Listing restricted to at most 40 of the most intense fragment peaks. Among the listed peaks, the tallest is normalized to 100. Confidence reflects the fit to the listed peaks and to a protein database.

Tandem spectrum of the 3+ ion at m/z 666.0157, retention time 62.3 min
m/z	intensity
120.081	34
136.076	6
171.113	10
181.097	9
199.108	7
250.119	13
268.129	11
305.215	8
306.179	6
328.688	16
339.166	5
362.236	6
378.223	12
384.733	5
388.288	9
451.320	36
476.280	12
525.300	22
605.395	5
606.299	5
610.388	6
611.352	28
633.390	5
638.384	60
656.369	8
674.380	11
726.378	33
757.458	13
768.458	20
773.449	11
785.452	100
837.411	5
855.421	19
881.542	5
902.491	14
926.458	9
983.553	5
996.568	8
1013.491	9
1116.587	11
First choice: [+304.2071]-GYLFPTSAEDC[+57.0215]K[+304.2071]
Confidence: high
Mods: a TMTpro tag on the N-terminus, carbamidomethylation on C11 and a TMTpro tag on K12; Formula: C77[13C]14H140N16[15N]4O27S; Calculated monoisotopic mass: 1995.0269 Da; Intensity explained: 71%; Bond coverage: 10 of 11; Precursor neutral mass: 1995.025 Da
Fragment annotation: imm. F (120.081) | imm. Y (136.076) | internal PT-CO (171.113) | internal PT-H2O (181.097) | internal PT (199.108) | whole tag (305.215) | y2++ (306.179) | b1 (362.236) | y1 (451.320) | b2 (525.300) | y8++ (606.299) | a3 (610.388) | y2 (611.352) | b3 (638.384) | y3 (726.378) | a4 (757.458) | b4 (785.452) | y4-H2O (837.411) | y4 (855.421) | y5 (926.458) | b6 (983.553) | y6 (1013.491)

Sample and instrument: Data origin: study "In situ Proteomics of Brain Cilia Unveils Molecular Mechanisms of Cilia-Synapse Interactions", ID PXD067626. The material is from Mus musculus. Proximity biotinylation with an Arl13b-TurboID knock-in mouse was used to map the proteome of primary cilia in brain and compare it with kidney cilia. Streptavidin-enriched biotinylated proteins from TurboID and control tissues were quantified by multiplexed TMTpro proteomics after high-pH fractionation. Sample conditions: extract: streptavidin-enriched biotinylated proteins; fraction: fraction 6. Enzyme used for proteolysis: trypsin. Method used for fragmentation: HCD.